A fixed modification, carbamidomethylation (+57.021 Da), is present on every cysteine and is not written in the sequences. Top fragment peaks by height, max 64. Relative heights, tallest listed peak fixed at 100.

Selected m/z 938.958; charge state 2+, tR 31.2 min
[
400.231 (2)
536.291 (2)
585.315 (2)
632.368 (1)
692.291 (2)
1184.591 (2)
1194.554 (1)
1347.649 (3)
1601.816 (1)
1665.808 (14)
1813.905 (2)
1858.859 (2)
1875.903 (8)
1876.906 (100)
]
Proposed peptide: PNPQVFFDM(ox)TVGGAPAGR (confidence 0.90)
Modifications: oxidation on M9
Chemical formula: C83H125N23O25S
Matched intensity: 85%
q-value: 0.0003
Residues the ladder does not order: P1-N2, P3-V5, F7-V11, G12-A14, P15-R18
Fragment ions: prec 1876.91, y16 1665.81, y4 400.23, y7 585.32, b5 536.29, y16-64 1601.82, y12 1194.55

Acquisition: Derived from Phytophthora nicotianae. Recorded for this sample: material: zoospore flagella membrane fraction; time: zoospore stage; medium: V8 liquid medium, then 2% water agar for 7 days, zoospores released in water; extract: membrane-enriched (Mem-PER), SDS-PAGE gel band in-gel tryptic digest. Proteolysis was carried out with trypsin. Tandem mass spectra were obtained on timsTOF Pro.